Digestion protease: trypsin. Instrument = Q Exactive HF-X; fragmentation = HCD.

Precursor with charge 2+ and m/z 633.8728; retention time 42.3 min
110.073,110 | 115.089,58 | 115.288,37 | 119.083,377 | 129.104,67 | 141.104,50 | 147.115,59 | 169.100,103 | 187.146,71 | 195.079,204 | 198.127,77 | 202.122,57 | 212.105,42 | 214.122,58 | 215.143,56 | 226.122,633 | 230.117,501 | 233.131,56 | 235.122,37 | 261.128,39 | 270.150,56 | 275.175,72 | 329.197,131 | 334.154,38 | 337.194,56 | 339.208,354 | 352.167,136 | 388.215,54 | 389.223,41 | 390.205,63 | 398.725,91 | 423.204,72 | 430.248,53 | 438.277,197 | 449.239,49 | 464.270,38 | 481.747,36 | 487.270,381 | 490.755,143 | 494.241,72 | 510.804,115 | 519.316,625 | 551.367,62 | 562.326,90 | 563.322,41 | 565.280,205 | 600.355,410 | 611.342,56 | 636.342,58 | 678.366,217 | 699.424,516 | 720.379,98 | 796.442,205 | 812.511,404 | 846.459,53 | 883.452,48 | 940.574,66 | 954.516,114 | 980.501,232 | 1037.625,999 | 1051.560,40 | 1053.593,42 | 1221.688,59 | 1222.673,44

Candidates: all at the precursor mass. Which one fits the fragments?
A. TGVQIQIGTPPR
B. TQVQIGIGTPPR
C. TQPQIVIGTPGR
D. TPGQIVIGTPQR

The answer is C. Matched ions (b and y): 0 for A, 3 for B, 10 for C and 0 for D.

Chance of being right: 99%
Ion assignments: 198.13: int. QP-CO, 202.12: a2, 212.11: b2-H2O, 226.12: int. QP, 230.12: b2, 329.20: y3, 339.21: int. PQI, 430.25: y4, 438.28: int. PQIV, 487.27: y5, 510.80: y10-NH3++, 519.32: y10++, 551.37: int. PQIVI, 600.36: y6, 699.42: y7, 812.51: y8, 940.57: y9, 1037.63: y10